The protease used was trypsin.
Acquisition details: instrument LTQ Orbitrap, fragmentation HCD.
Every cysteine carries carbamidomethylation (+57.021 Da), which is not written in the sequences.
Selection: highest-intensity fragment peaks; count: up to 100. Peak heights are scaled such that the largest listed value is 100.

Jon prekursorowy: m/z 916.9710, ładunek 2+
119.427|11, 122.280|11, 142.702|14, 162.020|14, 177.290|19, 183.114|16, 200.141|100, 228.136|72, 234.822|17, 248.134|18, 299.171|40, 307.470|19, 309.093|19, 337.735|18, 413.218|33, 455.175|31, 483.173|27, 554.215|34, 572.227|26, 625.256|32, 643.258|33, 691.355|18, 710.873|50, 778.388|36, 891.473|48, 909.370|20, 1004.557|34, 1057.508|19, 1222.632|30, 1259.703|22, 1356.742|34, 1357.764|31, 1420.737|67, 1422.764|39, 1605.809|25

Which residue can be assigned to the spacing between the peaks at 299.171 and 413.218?
For a gap of 114.047, the match is asparagine (N), with residue mass 114.043.

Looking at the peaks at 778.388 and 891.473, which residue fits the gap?
The gap comes to 113.085. The residue that fits is leucine or isoleucine (L/I), residue mass 113.084.

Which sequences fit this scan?
NIANPTAM[Oxidation]LLSASNMLR
Posterior probability: 99%
Next best: n/a

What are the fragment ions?
y6 (691.355) | y7 (778.388) | y8 (891.473) | y9 (1004.557) | y11 (1222.632) | y13 (1420.737) | y13^2+ (710.873) | y15 (1605.809) | b2 (228.136) | b3 (299.171) | b4 (413.218) | a2 (200.141)

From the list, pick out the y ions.
y6, y7, y8, y9, y11, y13 and y15.

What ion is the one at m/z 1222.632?
The peak at m/z 1222.632 is y11: the last 11 residues (AMLLSASNMLR), charge 1+.

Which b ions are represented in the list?
b2, b3 and b4.

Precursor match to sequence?
The computed m/z is 916.9715; the error is therefore -0.5 ppm.